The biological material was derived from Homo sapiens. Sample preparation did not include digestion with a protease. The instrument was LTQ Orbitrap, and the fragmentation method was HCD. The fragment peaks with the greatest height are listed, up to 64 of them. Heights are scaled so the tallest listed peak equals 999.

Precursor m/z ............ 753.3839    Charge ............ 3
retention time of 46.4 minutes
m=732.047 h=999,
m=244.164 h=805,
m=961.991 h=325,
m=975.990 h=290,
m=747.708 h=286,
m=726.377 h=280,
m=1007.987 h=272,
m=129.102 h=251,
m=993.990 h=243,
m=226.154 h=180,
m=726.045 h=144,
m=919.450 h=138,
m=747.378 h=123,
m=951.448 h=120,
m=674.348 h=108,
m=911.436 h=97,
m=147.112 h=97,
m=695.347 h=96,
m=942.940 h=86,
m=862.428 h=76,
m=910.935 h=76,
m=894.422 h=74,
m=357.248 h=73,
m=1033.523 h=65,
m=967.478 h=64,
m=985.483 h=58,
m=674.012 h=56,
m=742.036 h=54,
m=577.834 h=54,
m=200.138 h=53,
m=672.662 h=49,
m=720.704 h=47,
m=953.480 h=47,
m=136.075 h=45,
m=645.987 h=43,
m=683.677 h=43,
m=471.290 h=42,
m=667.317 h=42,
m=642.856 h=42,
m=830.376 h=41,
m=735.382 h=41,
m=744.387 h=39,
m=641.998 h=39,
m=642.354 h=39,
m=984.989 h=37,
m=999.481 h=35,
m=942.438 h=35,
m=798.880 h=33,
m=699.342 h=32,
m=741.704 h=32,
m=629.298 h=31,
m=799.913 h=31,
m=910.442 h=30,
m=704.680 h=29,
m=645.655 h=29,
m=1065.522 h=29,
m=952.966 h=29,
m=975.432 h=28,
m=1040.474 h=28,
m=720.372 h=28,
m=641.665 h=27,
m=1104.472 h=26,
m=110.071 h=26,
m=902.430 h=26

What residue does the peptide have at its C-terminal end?
K, lysine.

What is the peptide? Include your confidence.
  QVM(+15.99)REWEEAERQAKNLPK, 99%

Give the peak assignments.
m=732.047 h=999 prec-CH4SO 3+,
m=244.164 h=805 y2,
m=961.991 h=325 unassigned,
m=975.990 h=290 unassigned,
m=747.708 h=286 prec-NH3 3+,
m=726.377 h=280 unassigned,
m=1007.987 h=272 b16 2+,
m=129.102 h=251 y1-H2O,
m=993.990 h=243 unassigned,
m=226.154 h=180 y2-H2O,
m=726.045 h=144 unassigned,
m=919.450 h=138 unassigned,
m=747.378 h=123 prec-H2O 3+,
m=951.448 h=120 b15 2+,
m=674.348 h=108 unassigned,
m=911.436 h=97 b7-CH4SO,
m=147.112 h=97 y1,
m=695.347 h=96 unassigned,
m=942.940 h=86 b15-NH3 2+,
m=862.428 h=76 unassigned,
m=910.935 h=76 unassigned,
m=894.422 h=74 b14 2+,
m=357.248 h=73 y3,
m=1033.523 h=65 unassigned,
m=967.478 h=64 unassigned,
m=985.483 h=58 unassigned,
m=674.012 h=56 unassigned,
m=742.036 h=54 unassigned,
m=577.834 h=54 y10 2+,
m=200.138 h=53 a2,
m=672.662 h=49 unassigned,
m=720.704 h=47 unassigned,
m=953.480 h=47 unassigned,
m=136.075 h=45 unassigned,
m=645.987 h=43 unassigned,
m=683.677 h=43 unassigned,
m=471.290 h=42 y4,
m=667.317 h=42 unassigned,
m=642.856 h=42 y11 2+ 13C,
m=830.376 h=41 b13 2+,
m=735.382 h=41 unassigned,
m=744.387 h=39 unassigned,
m=641.998 h=39 unassigned,
m=642.354 h=39 y11 2+,
m=984.989 h=37 unassigned,
m=999.481 h=35 b16-NH3 2+,
m=942.438 h=35 b15-H2O 2+,
m=798.880 h=33 unassigned,
m=699.342 h=32 unassigned,
m=741.704 h=32 unassigned,
m=629.298 h=31 unassigned,
m=799.913 h=31 y13 2+,
m=910.442 h=30 unassigned,
m=704.680 h=29 unassigned,
m=645.655 h=29 unassigned,
m=1065.522 h=29 unassigned,
m=952.966 h=29 unassigned,
m=975.432 h=28 b7,
m=1040.474 h=28 b8-CH4SO,
m=720.372 h=28 unassigned,
m=641.665 h=27 unassigned,
m=1104.472 h=26 b8,
m=110.071 h=26 unassigned,
m=902.430 h=26 unassigned

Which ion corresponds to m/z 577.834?
What appears at m/z 577.834 is y10 2+, namely the last 10 residues (AERQAKNLPK), charge 2+.

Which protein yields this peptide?
Amyloid-beta precursor protein (APP, P05067), residues 408 to 425.

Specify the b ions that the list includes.
b7, b8, b13, b14, b15 and b16.

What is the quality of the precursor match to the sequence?
The computed m/z is 753.3831; the error is therefore +1.1 ppm.